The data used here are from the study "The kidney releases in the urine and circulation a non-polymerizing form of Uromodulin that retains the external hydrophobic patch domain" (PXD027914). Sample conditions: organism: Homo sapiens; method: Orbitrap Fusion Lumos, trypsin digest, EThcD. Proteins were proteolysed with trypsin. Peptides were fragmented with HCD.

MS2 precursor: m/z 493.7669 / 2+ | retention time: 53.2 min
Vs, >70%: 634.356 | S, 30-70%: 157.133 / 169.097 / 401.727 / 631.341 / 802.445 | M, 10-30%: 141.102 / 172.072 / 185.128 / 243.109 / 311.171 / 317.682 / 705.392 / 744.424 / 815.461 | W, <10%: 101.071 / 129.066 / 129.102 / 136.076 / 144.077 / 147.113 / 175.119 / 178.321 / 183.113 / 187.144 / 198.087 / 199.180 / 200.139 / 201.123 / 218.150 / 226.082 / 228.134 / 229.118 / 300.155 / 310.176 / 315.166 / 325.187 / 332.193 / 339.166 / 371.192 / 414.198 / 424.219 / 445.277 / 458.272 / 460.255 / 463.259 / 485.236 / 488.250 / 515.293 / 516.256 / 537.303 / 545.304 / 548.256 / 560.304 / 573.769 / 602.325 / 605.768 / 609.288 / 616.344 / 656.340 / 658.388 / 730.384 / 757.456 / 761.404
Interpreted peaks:
m/z 147.113: y1 +K
m/z 218.150: y2 +A
m/z 332.193: y3 +N
m/z 445.277: y4 +I
m/z 560.304: y5 +D
m/z 631.341: y6 +A
m/z 744.424: y7 +I
m/z 815.461: y8 +A
m/z 172.072: b1 +(carb)-Q
m/z 243.109: b2 +A
m/z 129.102: y1-18
m/z 200.139: y2-18
m/z 201.123: y2-17
m/z 315.166: y3-17
m/z 226.082: b2-17
m/z 339.166: b3-17
m/z 144.077: a1
m/z 300.155: IAD internal
m/z 371.192: AIAD internal
m/z 414.198: ADIN internal
m/z 101.071: Imm-Q
ID: (carb)-QAIADINAK
Probability: 0.90
Modifications: carbamylation on the N-terminus
Calculated mass: 985.5193 Da
Precursor mass error: -0.0 ppm
Matched intensity: 28%
Cleavages seen: 8 of 8